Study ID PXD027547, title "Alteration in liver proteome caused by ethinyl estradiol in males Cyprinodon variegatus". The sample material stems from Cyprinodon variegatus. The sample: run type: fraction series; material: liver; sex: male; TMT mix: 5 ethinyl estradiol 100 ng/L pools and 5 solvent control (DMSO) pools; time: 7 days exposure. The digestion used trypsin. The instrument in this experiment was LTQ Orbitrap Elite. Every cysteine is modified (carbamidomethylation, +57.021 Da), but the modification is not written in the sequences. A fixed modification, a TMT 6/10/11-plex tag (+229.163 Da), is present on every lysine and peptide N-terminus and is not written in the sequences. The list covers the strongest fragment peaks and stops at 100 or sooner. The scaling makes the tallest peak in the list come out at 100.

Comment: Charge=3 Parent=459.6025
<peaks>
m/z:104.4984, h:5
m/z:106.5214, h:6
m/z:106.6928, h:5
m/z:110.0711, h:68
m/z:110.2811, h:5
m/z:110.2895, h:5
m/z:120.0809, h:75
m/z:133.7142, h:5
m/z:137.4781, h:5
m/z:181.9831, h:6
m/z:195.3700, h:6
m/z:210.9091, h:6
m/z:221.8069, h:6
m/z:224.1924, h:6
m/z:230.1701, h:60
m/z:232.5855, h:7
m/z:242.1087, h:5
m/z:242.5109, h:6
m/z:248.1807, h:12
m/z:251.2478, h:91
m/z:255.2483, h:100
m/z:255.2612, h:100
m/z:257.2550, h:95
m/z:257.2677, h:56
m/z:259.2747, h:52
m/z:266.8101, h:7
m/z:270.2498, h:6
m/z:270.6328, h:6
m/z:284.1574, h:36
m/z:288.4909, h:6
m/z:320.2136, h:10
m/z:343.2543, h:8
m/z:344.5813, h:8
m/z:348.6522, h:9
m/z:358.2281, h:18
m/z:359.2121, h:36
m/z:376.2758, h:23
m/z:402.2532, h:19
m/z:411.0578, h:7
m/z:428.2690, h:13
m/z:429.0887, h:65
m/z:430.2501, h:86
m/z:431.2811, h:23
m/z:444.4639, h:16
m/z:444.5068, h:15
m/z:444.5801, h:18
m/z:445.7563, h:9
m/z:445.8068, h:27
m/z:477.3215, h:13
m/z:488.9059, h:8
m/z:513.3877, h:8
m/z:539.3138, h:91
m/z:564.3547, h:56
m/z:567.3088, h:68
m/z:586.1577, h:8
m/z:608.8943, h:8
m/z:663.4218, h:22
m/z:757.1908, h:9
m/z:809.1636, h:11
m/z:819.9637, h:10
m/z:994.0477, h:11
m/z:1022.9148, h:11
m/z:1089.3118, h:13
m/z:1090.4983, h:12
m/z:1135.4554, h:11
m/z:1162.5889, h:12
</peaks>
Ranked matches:
1) EAHFVSTK [0.99]
Molecular formula: C57[13C]8H103N13[15N]2O17; Calculated mass: 1375.7865 Da; Precursor error: -0.6 ppm; Intensity explained: 40%; Bonds covered: 7 of 7; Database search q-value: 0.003; Source protein: Large ribosomal subunit protein eL21 (A0A3Q2CLZ0); Stretches of unproven order: none
Annotated peaks:
- 376.2758: y(1)
- 477.3215: y(2)
- 564.3547: y(3)
- 663.4218: y(4)
- 359.2121: b(1)
- 430.2501: b(2)
- 567.3088: b(3)
- 284.1574: b(3)(2+)
- 402.2532: a(2)
- 539.3138: a(3)
- 110.0711: Imm-H
- 120.0809: Imm-F
- 230.1701: cleaved tag